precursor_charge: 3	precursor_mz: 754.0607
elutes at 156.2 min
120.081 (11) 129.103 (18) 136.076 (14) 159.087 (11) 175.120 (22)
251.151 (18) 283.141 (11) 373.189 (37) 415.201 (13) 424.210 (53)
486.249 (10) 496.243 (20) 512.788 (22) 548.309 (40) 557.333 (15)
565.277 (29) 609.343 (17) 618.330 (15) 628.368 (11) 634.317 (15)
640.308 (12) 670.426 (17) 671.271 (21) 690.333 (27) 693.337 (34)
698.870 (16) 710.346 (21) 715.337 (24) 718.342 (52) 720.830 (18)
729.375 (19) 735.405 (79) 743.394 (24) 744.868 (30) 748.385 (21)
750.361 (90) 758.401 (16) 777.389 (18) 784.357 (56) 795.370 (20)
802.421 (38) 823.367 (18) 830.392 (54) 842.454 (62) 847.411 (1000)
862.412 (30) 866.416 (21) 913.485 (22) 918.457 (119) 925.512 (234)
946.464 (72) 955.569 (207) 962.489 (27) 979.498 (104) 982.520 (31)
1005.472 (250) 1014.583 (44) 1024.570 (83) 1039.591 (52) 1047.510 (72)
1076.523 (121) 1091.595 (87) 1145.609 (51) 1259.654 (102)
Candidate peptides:
1) ATEAIKEVLSAAASAPGQSAMTR	confident, 99%
PTMs: none
Elemental formula: C94H162N28O34S
Precursor error: +3.3 ppm
Matched intensity: 53%
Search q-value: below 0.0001
Protein's organism: Toxoplasma gondii
Residues whose order the peaks leave open: A1-I5, K6-E7, L9-A12, S19-T22
Peaks accounted for: 175.120 y1, 283.141 y5^2, 415.201 y8-H2O^2, 424.210 y8^2, 486.249 b5, 512.788 b10-H2O^2, 548.309 b11-H2O^2, 565.277 y5, 693.337 y6, 698.870 b15-NH3^2, 743.394 b7, 748.385 precursor-NH3^3, 750.361 y7, 830.392 y8-NH3, 842.454 b8, 847.411 y8, 918.457 y9, 1005.472 y10, 1024.570 b10-H2O, 1076.523 y11

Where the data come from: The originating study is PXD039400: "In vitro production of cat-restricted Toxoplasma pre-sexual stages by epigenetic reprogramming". Organisms in this study: Homo sapiens and Toxoplasma gondii RH. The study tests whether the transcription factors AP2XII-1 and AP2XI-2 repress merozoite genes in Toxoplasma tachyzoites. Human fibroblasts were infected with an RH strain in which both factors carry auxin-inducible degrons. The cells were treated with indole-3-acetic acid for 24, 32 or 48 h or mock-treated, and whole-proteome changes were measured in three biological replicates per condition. The sample: strain: RH AP2XII-1 mAID / AP2XI-2 mAID; material: infected human foreskin fibroblast cells; genotype: AP2XII-1 and AP2XI-2 conditional double knockdown (auxin-inducible degron); treatment: indole-3-acetic acid (AP2 depletion); time: 48 h; medium: DMEM with 10% fetal bovine serum. Proteolysis was carried out with trypsin. Instrument = Q Exactive HF.